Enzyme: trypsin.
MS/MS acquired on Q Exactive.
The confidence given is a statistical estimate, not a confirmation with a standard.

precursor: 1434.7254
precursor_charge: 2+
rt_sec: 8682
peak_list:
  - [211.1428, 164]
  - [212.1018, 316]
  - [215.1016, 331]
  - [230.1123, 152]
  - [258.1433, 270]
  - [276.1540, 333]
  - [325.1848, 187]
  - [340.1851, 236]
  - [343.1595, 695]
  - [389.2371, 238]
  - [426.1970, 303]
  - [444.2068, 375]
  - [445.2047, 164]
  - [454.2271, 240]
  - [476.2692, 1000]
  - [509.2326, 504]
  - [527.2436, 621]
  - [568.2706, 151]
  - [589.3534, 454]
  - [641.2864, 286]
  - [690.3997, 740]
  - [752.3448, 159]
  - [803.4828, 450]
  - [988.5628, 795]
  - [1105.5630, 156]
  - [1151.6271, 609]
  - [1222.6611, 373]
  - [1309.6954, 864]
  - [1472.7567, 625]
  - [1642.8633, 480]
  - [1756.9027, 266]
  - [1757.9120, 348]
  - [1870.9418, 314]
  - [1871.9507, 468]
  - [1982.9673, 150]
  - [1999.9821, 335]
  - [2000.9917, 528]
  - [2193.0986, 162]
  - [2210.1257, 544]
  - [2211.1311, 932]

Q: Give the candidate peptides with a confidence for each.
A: DVQTTNPIENNGLYSAYGQLTLSLEK (0.90)

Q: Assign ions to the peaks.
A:
211.1428: int PI
212.1018: int NP
215.1016: b_2
230.1123: int QT
258.1433: y_2-H2O
276.1540: y_2
325.1848: int NPI
340.1851: int PIE
343.1595: b_3
389.2371: y_3
426.1970: b_4-H2O
444.2068: b_4
445.2047: int QTTN
454.2271: int NPIE
476.2692: y_4
527.2436: b_5-H2O
568.2706: int PIENN
589.3534: y_5
641.2864: b_6-H2O
690.3997: y_6
803.4828: y_7
988.5628: y_9
1105.5630: y_20 2+
1151.6271: y_10
1222.6611: y_11
1309.6954: y_12
1472.7567: y_13
1642.8633: y_15
1756.9027: y_16
1757.9120: y_16 iso1
1870.9418: y_17
1871.9507: y_17 iso1
1982.9673: y_18-NH3
1999.9821: y_18
2000.9917: y_18 iso1
2193.0986: y_20-NH3
2210.1257: y_20
2211.1311: y_20 iso1